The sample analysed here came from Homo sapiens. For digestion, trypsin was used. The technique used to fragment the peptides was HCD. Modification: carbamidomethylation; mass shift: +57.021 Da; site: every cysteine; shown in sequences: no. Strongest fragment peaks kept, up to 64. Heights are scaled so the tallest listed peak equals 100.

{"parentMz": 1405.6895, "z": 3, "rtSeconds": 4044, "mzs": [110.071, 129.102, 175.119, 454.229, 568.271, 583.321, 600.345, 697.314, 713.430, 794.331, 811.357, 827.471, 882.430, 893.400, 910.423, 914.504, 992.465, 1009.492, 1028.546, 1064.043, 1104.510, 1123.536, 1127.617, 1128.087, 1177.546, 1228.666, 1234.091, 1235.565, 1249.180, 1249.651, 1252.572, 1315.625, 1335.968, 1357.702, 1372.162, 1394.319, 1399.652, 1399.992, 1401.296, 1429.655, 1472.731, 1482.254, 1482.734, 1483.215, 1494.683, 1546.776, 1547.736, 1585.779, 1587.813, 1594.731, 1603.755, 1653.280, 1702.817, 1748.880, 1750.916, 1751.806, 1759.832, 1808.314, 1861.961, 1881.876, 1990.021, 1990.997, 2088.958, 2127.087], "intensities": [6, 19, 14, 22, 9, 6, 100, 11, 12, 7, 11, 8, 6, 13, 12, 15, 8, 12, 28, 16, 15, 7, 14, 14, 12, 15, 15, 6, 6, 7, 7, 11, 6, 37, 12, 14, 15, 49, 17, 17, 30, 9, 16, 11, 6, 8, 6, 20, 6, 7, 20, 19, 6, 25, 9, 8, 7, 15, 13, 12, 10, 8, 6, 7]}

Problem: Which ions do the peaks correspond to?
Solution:
  600.35 y5
  1357.70 y12
  1472.73 y13
  1028.55 y9
  1748.88 y15
  454.23 b4
  1064.04 y18 2+
  914.50 y8
  1234.09 b21 2+
  1228.67 y11
  1104.51 b19-H2O 2+
  1128.09 y19 2+
  1127.62 y10
  175.12 y1
  893.40 b8-NH3
  1861.96 y16
  713.43 y6
  1372.16 b23 2+
  1009.49 b9
  910.42 b8
  1177.55 b20 2+
  697.31 b6
  1315.63 b22 2+
  811.36 b7
  1990.02 y17
  568.27 b5
  827.47 y7
  992.47 b9-NH3
  1751.81 b30 2+
  794.33 b7-NH3
  1123.54 b10
  1252.57 b11
  2127.09 y18
  2088.96 b18
  583.32 y5-NH3
  882.43 a8
  110.07 imm(H)

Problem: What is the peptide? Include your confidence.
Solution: (pyro)-QVKDNENVVNEYSSELEKHQLYIDETVNSNIPTNLR (99%)

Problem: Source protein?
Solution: Fibrinogen beta chain (FGB, P02675), residues 161 to 196.

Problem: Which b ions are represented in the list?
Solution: b4, b5, b6, b7, b8, b9, b10, b11, b18, b20, b21, b22, b23 and b30.

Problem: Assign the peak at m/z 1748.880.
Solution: It is y15 at m/z 1748.880: the last 15 residues (YIDETVNSNIPTNLR), charge 1+.

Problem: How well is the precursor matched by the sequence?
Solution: The calculated value is m/z 1405.6874, and the resulting error is +1.5 ppm.